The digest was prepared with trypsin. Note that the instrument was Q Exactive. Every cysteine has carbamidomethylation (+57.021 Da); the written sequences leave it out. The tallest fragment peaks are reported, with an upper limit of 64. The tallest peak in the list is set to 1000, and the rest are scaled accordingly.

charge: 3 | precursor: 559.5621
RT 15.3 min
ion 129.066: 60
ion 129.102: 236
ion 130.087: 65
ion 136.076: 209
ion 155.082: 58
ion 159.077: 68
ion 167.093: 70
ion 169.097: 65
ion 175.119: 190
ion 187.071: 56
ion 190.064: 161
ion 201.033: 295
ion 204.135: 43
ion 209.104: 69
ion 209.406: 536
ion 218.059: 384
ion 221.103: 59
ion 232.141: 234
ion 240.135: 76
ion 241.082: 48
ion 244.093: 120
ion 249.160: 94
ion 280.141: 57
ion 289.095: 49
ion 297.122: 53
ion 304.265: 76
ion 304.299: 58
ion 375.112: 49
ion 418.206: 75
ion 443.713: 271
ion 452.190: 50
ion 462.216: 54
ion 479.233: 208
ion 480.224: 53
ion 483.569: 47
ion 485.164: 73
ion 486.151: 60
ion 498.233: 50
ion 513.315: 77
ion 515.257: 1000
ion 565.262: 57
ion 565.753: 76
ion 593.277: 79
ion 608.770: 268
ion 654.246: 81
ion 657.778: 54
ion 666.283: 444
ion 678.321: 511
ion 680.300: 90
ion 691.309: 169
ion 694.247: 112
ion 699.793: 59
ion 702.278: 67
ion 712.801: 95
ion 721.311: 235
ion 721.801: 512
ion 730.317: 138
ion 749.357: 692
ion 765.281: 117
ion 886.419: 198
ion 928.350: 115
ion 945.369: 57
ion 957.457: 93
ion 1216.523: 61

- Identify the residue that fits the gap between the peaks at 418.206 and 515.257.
  Between the peaks lies a gap of 97.051, matching proline (P), for which the residue mass is 97.053.

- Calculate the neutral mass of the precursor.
  Computed: 1675.664 Da. Method: (m/z − 1.00728) × 3.

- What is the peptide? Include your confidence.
  GCQDSGDAHAYPGEGR
Match confidence: 0.99
Other possibilities: none close

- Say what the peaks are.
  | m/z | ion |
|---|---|
| 136.076 | immonium Y |
| 155.082 | int. PG |
| 159.077 | int. DA-CO |
| 175.119 | y1 |
| 187.071 | int. DA |
| 190.064 | a2 |
| 209.104 | int. AH |
| 218.059 | b2 |
| 232.141 | y2 |
| 244.093 | int. QD |
| 280.141 | int. AHA |
| 289.095 | int. CQ |
| 375.112 | int. DSGD |
| 418.206 | y4 |
| 443.713 | y8²⁺ |
| 479.233 | y9²⁺ |
| 498.233 | y5-NH3 |
| 515.257 | y5 |
| 565.262 | y11²⁺ |
| 608.770 | y12²⁺ |
| 657.778 | y13-NH3²⁺ |
| 666.283 | y13²⁺ |
| 678.321 | y6 |
| 721.311 | y14-H2O²⁺ |
| 721.801 | y14-NH3²⁺ |
| 730.317 | y14²⁺ |
| 749.357 | y7 |
| 886.419 | y8 |
| 957.457 | y9 |
| 1216.523 | y12 |

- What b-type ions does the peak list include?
  b2.

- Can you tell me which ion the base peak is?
  That's y5 at m/z 515.257, in other words the last 5 residues (PGEGR), charge 1+.

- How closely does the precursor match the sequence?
  Theoretical m/z 559.5621; mass error 0.0 ppm.